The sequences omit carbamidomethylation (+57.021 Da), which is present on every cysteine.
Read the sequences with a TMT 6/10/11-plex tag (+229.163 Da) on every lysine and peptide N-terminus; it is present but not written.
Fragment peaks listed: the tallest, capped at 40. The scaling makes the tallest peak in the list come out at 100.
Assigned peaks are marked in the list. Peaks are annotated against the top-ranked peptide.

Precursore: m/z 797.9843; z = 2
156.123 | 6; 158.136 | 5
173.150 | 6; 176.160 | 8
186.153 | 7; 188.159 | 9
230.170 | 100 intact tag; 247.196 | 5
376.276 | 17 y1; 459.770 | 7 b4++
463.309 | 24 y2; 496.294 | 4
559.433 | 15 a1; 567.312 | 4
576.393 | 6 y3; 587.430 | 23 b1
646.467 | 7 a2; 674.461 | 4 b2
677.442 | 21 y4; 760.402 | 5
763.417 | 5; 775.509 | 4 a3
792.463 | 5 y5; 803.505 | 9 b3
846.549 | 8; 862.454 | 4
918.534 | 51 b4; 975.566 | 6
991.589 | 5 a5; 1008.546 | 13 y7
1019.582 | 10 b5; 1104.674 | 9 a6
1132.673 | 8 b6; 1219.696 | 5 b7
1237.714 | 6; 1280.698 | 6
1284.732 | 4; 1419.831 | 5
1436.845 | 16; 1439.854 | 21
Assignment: KSEDTISK
ID confidence: 99%
Alternative assignments: none in contention
Modified residues: only the fixed ones; Intensity explained: 71%; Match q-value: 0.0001; Organism: Homo sapiens; Neutral mass: 1593.954 Da

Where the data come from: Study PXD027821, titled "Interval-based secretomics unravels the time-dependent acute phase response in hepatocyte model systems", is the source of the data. This one is from Homo sapiens. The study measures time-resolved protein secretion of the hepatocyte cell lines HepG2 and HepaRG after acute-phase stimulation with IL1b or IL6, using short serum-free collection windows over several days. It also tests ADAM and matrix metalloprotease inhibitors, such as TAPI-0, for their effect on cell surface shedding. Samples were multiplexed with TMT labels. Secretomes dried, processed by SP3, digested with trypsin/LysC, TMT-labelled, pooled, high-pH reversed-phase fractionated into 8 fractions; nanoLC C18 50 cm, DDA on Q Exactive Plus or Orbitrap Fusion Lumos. Conditions of this sample: material: secretome (cell culture supernatant). Digestion protease: trypsin.